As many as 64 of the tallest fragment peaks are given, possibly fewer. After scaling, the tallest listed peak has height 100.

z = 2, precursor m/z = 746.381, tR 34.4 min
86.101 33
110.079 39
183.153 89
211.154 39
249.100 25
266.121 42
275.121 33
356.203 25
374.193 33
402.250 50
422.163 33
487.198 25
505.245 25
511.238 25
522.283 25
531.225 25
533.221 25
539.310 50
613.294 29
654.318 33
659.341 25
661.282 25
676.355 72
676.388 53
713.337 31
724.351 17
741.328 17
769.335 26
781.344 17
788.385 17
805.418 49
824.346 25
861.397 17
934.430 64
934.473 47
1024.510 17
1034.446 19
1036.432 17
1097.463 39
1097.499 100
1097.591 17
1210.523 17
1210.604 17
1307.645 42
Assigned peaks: 402.250 (y3 +QVR), 539.310 (y4 +H), 676.355 (y5 +H), 805.418 (y6 +E), 934.473 (y7 +E), 1097.499 (y8 +Y), 1210.604 (y9 +L), 1307.645 (y10 +P), 654.318 (y10^2+), 659.341 (b11^2+), 522.283 (y4-NH3), 788.385 (y6-NH3)
Peptide: IAPLYEEHHQVR (prob. 0.60); or IAPIYEEHHQVR (prob. 0.35)
Leucine and isoleucine cannot be told apart here.

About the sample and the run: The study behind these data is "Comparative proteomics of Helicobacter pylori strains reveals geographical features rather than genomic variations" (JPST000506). Sample details: organism: Helicobacter pylori. Digestion: trypsin.